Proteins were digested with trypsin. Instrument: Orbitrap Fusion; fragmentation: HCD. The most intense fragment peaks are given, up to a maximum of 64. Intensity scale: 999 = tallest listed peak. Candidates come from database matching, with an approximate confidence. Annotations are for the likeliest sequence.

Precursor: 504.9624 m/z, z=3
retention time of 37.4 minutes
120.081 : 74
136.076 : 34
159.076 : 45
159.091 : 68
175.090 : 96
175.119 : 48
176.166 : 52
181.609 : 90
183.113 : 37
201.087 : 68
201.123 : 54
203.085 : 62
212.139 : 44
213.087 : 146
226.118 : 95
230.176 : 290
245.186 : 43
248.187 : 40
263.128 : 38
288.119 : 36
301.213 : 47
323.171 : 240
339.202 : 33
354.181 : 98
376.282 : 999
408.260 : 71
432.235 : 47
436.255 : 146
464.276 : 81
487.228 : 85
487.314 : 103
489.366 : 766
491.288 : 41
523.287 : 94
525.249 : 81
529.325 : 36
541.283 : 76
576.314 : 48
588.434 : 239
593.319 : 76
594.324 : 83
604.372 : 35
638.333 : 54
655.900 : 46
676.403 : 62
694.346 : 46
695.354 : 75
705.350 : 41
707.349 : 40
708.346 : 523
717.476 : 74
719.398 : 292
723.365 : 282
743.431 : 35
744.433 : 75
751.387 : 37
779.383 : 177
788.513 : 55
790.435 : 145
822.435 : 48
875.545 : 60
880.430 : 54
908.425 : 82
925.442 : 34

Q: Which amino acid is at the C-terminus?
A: Lysine [K].

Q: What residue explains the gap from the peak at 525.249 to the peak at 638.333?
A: Observed 113.084, residue mass 113.084, matched to leucine or isoleucine (L/I).

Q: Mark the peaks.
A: 376.28 [y1 +K[TMT6plex]], 489.37 [y2 +L], 245.19 [y2^2], 588.43 [y3 +V], 717.48 [y4 +E], 788.51 [y5 +A], 875.55 [y6 +S], 655.90 [y10^2], 203.09 [b2 +MA], 525.25 [b5 +PPQ], 638.33 [b6 +I], 925.44 [b9 +SAE], 707.35 [b7-H2O], 708.35 [b7-NH3], 779.38 [b8-NH3], 908.43 [b9-NH3], 175.09 [a2], 159.08 [int. SA], 183.11 [int. IS-H2O], 201.09 [int. AE], 201.12 [int. IS], 226.12 [int. PQ], 288.12 [int. SAE], 323.17 [int. PPQ], 339.20 [int. PQI], 436.26 [int. PPQI], 523.29 [int. PPQIS], 594.32 [int. PPQISA]

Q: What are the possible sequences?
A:
  MAPPQISAEVLK[TMT6plex]: confident